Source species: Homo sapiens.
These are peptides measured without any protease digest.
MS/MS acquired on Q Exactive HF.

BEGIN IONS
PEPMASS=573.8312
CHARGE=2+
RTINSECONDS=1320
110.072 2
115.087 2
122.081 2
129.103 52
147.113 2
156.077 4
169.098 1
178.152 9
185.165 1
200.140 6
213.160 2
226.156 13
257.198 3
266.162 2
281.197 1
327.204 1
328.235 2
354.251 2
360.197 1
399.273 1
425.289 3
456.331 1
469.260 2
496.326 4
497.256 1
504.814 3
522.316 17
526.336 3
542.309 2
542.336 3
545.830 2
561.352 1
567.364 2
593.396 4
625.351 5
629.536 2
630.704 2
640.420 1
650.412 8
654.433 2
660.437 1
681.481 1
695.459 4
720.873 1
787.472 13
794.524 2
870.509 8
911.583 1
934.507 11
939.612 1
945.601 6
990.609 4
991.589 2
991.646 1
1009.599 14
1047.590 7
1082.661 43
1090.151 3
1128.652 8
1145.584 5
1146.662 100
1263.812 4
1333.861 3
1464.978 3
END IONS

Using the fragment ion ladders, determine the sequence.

The precursor sits at m/z 573.8312 with charge 2+, so the neutral mass is 1145.648 Da.

y-ion series, C-terminus onward, starting at 19.018 (water plus a proton):
y1 156.077: +137.059 = H
y? 522.316: +366.239 = a gap that this step does not resolve
y? 650.412: +128.096 = K
y? 787.472: +137.060 = H
y? 934.507: +147.035 = M(+15.99)
y? 1047.590: +113.083 = L/I
The gap from the last y ion to the whole peptide (MH+) is 99.07, which corresponds to V

The b ions, taken from the N-terminus, build up from a proton (1.007):
b2 213.160: +212.153 = a gap that fits L/I + V (order open)
b3 360.197: +147.037 = M(+15.99)
b4 497.256: +137.059 = H
b5 625.351: +128.095 = K
b? 991.589: +366.238 = a gap that this step does not resolve
Gap between the last b ion and the whole peptide (MH+, less water): 137.06 = H

Together the steps give VLM(+15.99)HK(366.238 Da)H, with each open stretch written as its mass. L stands for leucine or isoleucine, which have the same mass.

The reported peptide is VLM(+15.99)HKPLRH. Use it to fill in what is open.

366.238: PLR, 366.238 by calculation
Its calculated mass is 1145.649 Da, and the precursor gives 1145.648.

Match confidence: 0.99
Fragment ions: imm(H) (110.072), y1 (156.077), a2 (185.165), b2 (213.160), b3 (360.197), a4 (469.260), b4 (497.256), y4 (522.316), b5-CH4SO (561.352), b5 (625.351), y5 (650.412), y6 (787.472), y7-CH4SO (870.509), y7 (934.507), b8 (991.589), y8 (1047.590), precursor (1146.662)